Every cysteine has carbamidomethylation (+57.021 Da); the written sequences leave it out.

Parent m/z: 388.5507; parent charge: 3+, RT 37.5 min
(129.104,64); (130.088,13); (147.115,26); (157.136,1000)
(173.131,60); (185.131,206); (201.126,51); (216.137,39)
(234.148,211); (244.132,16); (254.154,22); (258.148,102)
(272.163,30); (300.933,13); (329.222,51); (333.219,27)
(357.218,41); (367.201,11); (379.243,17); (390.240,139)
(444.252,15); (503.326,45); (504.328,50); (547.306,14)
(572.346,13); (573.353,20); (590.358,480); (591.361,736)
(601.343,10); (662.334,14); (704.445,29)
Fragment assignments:
129.104 → y_1-H2O
130.088 → y_1-NH3
147.115 → y_1
367.201 → y_3
Assignment: LIHFASQYGK
How sure: 60%
Precursor neutral mass: 1162.630 Da

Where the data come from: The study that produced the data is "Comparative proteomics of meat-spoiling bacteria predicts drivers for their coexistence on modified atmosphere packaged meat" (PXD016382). Experimental condition: material: bacterial cells; medium: meat simulation medium; time: exponential growth phase. Protease for the digest: trypsin. Acquisition: HCD on Q Exactive HF-X.